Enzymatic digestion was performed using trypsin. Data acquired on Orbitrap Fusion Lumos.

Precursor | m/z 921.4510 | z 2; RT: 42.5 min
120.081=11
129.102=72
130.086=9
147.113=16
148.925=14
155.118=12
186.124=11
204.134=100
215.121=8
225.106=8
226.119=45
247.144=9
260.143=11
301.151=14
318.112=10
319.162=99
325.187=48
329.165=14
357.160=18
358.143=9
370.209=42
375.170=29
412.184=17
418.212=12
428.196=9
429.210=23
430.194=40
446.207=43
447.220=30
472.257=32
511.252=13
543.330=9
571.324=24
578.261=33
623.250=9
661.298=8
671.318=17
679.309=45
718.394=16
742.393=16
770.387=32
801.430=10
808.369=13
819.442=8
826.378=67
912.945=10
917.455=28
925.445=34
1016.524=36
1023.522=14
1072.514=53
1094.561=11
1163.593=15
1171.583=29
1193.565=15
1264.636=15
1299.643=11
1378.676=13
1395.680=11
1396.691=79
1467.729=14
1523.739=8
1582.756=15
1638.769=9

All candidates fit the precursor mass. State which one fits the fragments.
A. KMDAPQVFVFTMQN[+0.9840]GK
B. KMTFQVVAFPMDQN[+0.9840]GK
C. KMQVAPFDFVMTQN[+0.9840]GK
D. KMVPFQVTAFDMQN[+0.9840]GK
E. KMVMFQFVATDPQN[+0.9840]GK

A; KMDAPQVFVFTMQN[+0.9840]GK. Matched b and y ions: 26 for A, 9 for B, 13 for C, 11 for D and 9 for E.

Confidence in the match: secure
Ion assignments: 120.081: F immonium; 129.102: y1-H2O; 130.086: y1-NH3; 147.113: y1; 186.124: y2-H2O; 204.134: y2; 226.119: int. PQ; 247.144: int. VF; 260.143: b2; 301.151: y3-H2O; 318.112: int. MDA; 319.162: y3; 325.187: int. PQV; 357.160: b3-H2O; 358.143: b3-NH3; 375.170: b3; 412.184: int. DAPQ; 418.212: a4; 428.196: b4-H2O; 429.210: y4-H2O; 430.194: y4-NH3; 446.207: b4; 447.220: y4; 472.257: int. PQVF; 571.324: int. PQVFV; 578.261: y5; 661.298: y6-H2O; 671.318: b6; 679.309: y6; 718.394: int. PQVFVF; 742.393: a7; 770.387: b7; 808.369: y7-H2O; 826.378: y7; 912.945: precursor-NH3 2+; 917.455: b8; 925.445: y8; 1016.524: b9; 1072.514: y9; 1163.593: b10; 1171.583: y10; 1264.636: b11; 1299.643: y11; 1395.680: b12; 1396.691: y12; 1467.729: y13; 1523.739: b13; 1582.756: y14; 1638.769: b14